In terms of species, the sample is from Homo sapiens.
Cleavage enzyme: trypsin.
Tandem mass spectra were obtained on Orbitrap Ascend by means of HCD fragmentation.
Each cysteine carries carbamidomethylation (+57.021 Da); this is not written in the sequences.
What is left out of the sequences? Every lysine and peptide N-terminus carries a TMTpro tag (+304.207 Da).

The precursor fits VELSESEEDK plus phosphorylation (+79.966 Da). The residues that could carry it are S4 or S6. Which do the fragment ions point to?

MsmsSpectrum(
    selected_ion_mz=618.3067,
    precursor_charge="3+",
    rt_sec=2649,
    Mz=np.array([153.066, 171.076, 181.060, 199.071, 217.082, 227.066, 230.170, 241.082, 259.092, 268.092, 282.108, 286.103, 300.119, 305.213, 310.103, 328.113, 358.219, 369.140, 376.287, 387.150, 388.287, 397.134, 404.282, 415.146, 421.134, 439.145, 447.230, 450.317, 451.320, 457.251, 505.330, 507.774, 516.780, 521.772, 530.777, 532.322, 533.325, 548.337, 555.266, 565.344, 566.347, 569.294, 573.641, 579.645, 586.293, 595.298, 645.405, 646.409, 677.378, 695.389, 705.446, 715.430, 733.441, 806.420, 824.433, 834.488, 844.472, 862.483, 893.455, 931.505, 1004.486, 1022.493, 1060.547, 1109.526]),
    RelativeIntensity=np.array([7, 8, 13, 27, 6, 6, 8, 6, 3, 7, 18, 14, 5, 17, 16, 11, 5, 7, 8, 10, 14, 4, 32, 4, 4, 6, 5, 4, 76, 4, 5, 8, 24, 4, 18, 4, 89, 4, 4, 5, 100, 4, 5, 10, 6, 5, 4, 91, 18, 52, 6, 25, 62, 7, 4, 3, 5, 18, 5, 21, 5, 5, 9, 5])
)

Compatible with b4 at 733.441 and b5 at 862.483: S6. Not compatible: S4. The modification is on S6: VELSES(+79.97)EEDK.

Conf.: secure, 99%
Matched peaks: 199.071 internal SE-H2O | 217.082 internal SE | 241.082 internal EE-H2O | 259.092 internal EE | 305.213 tag ion | 376.287 a1 | 404.282 b1 | 447.230 y5-H3PO4²⁺ | 451.320 y1 | 505.330 a2 | 533.325 b2 | 548.337 y2-H2O | 555.266 y7-H3PO4²⁺ | 566.347 y2 | 646.409 b3 | 677.378 y3-H2O | 695.389 y3 | 705.446 a4 | 715.430 b4-H2O | 733.441 b4 | 806.420 y4-H2O | 824.433 y4 | 834.488 a5 | 844.472 b5-H2O | 862.483 b5 | 893.455 y5-H3PO4 | 931.505 b6-H3PO4 | 1022.493 y6-H3PO4 | 1060.547 b7-H3PO4 | 1109.526 y7-H3PO4